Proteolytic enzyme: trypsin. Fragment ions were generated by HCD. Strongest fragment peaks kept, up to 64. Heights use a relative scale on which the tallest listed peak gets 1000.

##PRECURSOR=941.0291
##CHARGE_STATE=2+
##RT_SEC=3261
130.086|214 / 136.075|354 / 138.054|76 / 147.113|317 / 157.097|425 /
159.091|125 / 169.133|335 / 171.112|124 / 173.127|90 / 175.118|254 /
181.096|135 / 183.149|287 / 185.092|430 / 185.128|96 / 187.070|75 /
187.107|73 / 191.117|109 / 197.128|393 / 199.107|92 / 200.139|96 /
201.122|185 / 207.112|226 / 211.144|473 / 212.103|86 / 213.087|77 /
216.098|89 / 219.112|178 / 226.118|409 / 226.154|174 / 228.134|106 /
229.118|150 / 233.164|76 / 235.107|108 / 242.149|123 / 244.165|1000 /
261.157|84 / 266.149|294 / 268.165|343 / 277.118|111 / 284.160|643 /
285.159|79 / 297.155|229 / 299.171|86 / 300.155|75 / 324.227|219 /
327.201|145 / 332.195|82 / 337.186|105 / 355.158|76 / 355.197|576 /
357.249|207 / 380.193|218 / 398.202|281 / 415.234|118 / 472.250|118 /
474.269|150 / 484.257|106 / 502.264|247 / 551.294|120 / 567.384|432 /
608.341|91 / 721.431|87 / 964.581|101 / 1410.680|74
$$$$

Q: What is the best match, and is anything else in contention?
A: SPVAFLQSSPQATPILPK
Estimated probability: 99%

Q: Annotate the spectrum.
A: 147.113 -> y1 +K; 244.165 -> y2 +P; 357.249 -> y3 +L; 567.384 -> y5 +PI; 964.581 -> y9; 185.092 -> b2 +SP; 284.160 -> b3 +V; 355.197 -> b4 +A; 502.264 -> b5 +F; 130.086 -> y1-NH3; 226.154 -> y2-H2O; 266.149 -> b3-H2O; 337.186 -> b4-H2O; 484.257 -> b5-H2O; 157.097 -> a2; 327.201 -> a4; 474.269 -> a5; 268.165 -> int PVA; 297.155 -> int PQA; 324.227 -> int PIL; 332.195 -> int AFL; 398.202 -> int PQAT; 415.234 -> int PVAF; 608.341 -> int PQATPI

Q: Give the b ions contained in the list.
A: b2, b3, b4 and b5.

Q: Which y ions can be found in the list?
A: y1, y2, y3, y5 and y9.